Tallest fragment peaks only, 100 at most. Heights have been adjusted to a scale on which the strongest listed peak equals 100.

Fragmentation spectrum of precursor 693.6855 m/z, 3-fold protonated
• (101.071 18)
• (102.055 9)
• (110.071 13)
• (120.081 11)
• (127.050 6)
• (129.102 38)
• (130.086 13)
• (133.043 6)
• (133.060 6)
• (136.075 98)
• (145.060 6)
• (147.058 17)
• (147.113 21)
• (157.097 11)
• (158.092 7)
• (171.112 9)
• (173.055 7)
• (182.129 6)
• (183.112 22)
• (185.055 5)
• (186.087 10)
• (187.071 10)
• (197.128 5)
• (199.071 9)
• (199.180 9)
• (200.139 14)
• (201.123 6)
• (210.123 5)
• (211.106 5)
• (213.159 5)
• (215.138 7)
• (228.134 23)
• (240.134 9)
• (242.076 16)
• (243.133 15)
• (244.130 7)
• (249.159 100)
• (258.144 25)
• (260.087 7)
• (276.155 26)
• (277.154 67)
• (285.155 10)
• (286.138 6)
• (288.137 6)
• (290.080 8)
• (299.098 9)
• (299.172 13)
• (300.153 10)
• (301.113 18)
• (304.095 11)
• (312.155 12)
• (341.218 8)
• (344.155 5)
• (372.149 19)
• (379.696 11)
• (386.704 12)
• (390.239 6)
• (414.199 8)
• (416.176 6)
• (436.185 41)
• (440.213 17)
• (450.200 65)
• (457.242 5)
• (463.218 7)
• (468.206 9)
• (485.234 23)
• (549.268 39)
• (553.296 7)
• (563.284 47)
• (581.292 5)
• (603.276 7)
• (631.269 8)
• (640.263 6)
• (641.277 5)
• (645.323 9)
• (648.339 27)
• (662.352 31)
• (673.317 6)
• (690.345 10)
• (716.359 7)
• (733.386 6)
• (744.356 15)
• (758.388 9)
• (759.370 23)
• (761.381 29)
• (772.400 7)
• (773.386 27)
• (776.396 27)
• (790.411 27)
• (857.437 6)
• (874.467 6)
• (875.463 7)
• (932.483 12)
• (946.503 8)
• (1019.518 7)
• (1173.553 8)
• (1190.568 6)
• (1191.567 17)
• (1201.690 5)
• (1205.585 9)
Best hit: LYIGENALGDSGVQVLC[Propionamide]EK [very likely, 90%]
Error: -0.4 ppm
Cleavages seen: 13 of 18
From protein: NACHT, LRR and PYD domains-containing protein 3 (Nlrp3, Q8R4B8)
Residues: 857-875
Protein's organism: Mus musculus
Measured neutral mass: 2078.035 Da
Stretches of unproven order: L1-Y2, G4-N6, G9-S11
Peak annotations:
| m/z | ion |
|---|---|
| 147.113 | y1 |
| 276.155 | y2 |
| 450.200 | y3 |
| 563.284 | y4 |
| 662.352 | y5 |
| 790.411 | y6 |
| 946.503 | y8 |
| 1205.585 | y11 |
| 277.154 | b2 |
| 390.239 | b3 |
| 690.345 | b6 |
| 761.381 | b7 |
| 874.467 | b8 |
| 1190.568 | b12 |
| 129.102 | y1-H2O |
| 130.086 | y1-NH3 |
| 258.144 | y2-H2O |
| 645.323 | y5-NH3 |
| 772.400 | y6-H2O |
| 773.386 | y6-NH3 |
| 386.704 | y6-H2O++ |
| 673.317 | b6-NH3 |
| 744.356 | b7-NH3 |
| 857.437 | b8-NH3 |
| 249.159 | a2 |
| 733.386 | a7 |
| 127.050 | int(SG-H2O) |
| 145.060 | int(SG) |
| 157.097 | int(GV) |
| 158.092 | int(NA-CO) |
| 171.112 | int(IG) |
| 173.055 | int(GD) |
| 186.087 | int(NA) |
| 187.071 | int(GE) |
| 200.139 | int(VQ-CO) |
| 213.159 | int(VL) |
| 228.134 | int(VQ) |
| 242.076 | int(GDS-H2O) |
| 244.130 | int(SGV) |
| 260.087 | int(GDS) |
| 285.155 | int(GVQ) |
| 286.138 | int(LGD) |
| 288.137 | int(LC[Propionamide]) |
| 299.172 | int(NAL) |
| 300.153 | int(IGE) |
| 301.113 | int(GEN) |
| 304.095 | int(C[Propionamide]E) |
| 341.218 | int(QVL) |
| 372.149 | int(GENA) |
| 414.199 | int(IGEN) |
| 463.218 | int(YIGE) |
| 101.071 | Q immonium |
| 102.055 | E immonium |
| 136.075 | Y immonium |

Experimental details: The material is from Mus musculus. Peptides were generated by digestion with trypsin. The measurements used Q Exactive HF as the mass spectrometer and HCD for fragmentation.